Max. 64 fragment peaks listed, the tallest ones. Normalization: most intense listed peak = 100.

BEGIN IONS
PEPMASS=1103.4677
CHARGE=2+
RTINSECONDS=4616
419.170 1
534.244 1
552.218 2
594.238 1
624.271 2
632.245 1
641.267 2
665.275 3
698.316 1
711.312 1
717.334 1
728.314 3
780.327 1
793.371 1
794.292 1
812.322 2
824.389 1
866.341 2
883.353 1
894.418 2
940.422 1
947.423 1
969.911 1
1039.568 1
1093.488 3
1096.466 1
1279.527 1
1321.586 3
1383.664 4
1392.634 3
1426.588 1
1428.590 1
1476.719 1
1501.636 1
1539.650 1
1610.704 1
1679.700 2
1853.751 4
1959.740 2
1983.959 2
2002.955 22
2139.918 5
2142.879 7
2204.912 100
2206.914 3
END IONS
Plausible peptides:
* TTFDEAM(+15.99)ADLH(+15.99)TLSEDSYK, probability 25%
* none of these, probability 75%
Precursor neutral mass: 2204.921 Da
Fragment assignments:
641.267,y5+
728.314,y6+
594.238,b5+
665.275,b6+
812.322,b7+
883.353,b8+
794.292,b7-H2O+

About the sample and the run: Sample organism: Homo sapiens. Sample details: material: esophageal biopsy. Enzyme: trypsin. Mass spectrometer: timsTOF Pro 2.